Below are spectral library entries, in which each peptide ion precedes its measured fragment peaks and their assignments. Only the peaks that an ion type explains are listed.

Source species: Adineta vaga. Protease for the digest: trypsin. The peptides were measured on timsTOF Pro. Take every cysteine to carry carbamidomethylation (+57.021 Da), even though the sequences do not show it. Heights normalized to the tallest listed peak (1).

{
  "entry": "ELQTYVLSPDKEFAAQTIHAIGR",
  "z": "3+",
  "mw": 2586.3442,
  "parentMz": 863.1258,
  "x": [215.142,353.183,371.192,416.264,454.232,472.242,483.777,553.320,617.295,635.308,666.406,716.363,721.411,734.373,767.454,782.411,827.440,847.461,857.457,870.957,871.458,895.509,927.501,966.542,977.034,977.532,1058.565,1109.086,1173.111,1184.640],
  "y": [0.11,0.21,0.29,0.26,0.19,0.41,0.30,0.50,0.55,0.30,0.35,0.36,0.15,0.52,0.56,0.22,0.65,0.14,0.43,0.66,0.91,0.24,0.65,0.30,0.63,1.00,0.68,0.68,0.23,0.19],
  "ann": ["a2","b3-H2O","b3","y4","b4-H2O","b4","y9++","y5","b5-H2O","b5","y6","b6-H2O","y13++","b6","y7","y21+++","y15++","b7","parent-NH3+++","y16++","y16++ 13C","y8","y17++","y9","y18++","y18++ 13C","y19++","y20++","y21++","y11"]
}
ID confidence: high

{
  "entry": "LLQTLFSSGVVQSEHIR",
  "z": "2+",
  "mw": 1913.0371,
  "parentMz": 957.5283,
  "x": [343.197,355.234,425.264,438.269,456.281,484.275,490.269,541.373,551.356,552.334,554.304,569.368,641.340,698.423,716.434,729.877,730.383,769.399,780.412,803.471,835.938,844.446,868.466,890.496,891.988,947.524,948.533,949.019,967.536,1024.548,1028.579,1111.590,1145.657,1198.615,1345.686],
  "y": [0.29,0.46,0.25,0.24,0.12,0.11,0.33,0.52,0.79,0.14,0.18,0.46,0.59,0.34,0.36,0.11,0.18,0.78,0.14,0.22,0.13,0.36,0.78,0.10,0.11,0.14,0.18,0.32,0.39,0.52,0.18,0.84,0.12,1.00,0.74],
  "ann": ["int. LQT","b3","y3","b4-H2O","b4","y8++","int. QTLF","a5","b5-H2O","b5-NH3","y4","b5","y5","b6-H2O","b6","y13++","y13++ 13C","y6","y14++","b7","y15-NH3++","y15++","y7","b8","y16-H2O++","b9","parent-H2O++","parent-NH3++","y8","y9","b10-H2O","y10","b11","y11","y12"]
}
ID confidence: high

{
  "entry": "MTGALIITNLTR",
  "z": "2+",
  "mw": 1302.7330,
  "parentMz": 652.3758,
  "x": [230.114,233.098,262.119,272.106,290.115,333.158,343.199,361.155,446.247,456.234,474.239,486.269,503.293,559.329,569.311,587.318,604.345,717.425,812.503,830.510,943.592,1014.640,1071.652,1172.701],
  "y": [0.06,0.03,0.05,0.06,0.04,0.07,0.15,0.12,0.05,0.04,0.16,0.03,0.12,0.05,0.08,0.05,0.45,1.00,0.03,0.91,0.54,0.05,0.45,0.05],
  "ann": ["int. TGA","b2","a3","b3-H2O","b3","a4","int. TGAL","b4","a5","b5-H2O","b5","y4-NH3","y4","a6","b6-H2O","b6","y5","y6","y7-H2O","y7","y8","y9","y10","y11"]
}
ID confidence: high